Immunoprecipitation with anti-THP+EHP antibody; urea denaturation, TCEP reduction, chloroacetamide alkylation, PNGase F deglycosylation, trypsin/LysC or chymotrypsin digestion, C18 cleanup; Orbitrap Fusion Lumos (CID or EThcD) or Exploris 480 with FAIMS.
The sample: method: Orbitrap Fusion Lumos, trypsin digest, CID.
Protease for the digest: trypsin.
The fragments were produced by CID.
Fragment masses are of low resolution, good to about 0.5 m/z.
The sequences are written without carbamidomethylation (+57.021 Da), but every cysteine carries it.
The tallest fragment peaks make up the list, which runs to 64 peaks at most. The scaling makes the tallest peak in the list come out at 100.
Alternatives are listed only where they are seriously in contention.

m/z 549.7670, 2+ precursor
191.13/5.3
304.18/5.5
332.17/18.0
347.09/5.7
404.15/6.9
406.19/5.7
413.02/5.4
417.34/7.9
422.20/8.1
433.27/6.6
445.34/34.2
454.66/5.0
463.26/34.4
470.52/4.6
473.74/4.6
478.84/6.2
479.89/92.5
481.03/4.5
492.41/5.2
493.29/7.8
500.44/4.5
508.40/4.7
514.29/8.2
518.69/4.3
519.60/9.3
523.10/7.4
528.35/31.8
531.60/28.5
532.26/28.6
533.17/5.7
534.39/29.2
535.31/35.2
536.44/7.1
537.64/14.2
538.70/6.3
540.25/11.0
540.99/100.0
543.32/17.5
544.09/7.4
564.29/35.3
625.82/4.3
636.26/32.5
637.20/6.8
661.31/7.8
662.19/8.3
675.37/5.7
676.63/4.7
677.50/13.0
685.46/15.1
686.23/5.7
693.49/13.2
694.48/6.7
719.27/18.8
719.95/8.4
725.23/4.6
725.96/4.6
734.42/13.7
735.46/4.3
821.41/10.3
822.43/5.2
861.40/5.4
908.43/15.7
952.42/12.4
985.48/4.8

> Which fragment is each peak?
191.13 -> b1 | 347.09 -> b3-H2O | 404.15 -> b4-H2O | 406.19 -> y3 | 422.20 -> b4 | 445.34 -> y4-H2O | 463.26 -> y4 | 535.31 -> b5 | 536.44 -> b5 iso1 | 540.99 -> p-H2O^2+ | 564.29 -> y5 | 636.26 -> b6 | 637.20 -> b6 iso1 | 675.37 -> b7-H2O | 677.50 -> y6 | 734.42 -> y7 | 735.46 -> y7 iso1 | 821.41 -> y8 | 822.43 -> y8 iso1 | 908.43 -> y9 | 952.42 -> b9

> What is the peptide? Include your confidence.
[Carbamyl]-FSSGITGCVK
Confidence: highly likely, 90%
Could also be: -

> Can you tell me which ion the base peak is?
The peak at m/z 540.99 belongs to p-H2O^2+, i.e. the whole peptide after loss of water.

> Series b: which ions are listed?
b1, b4, b5, b6 and b9.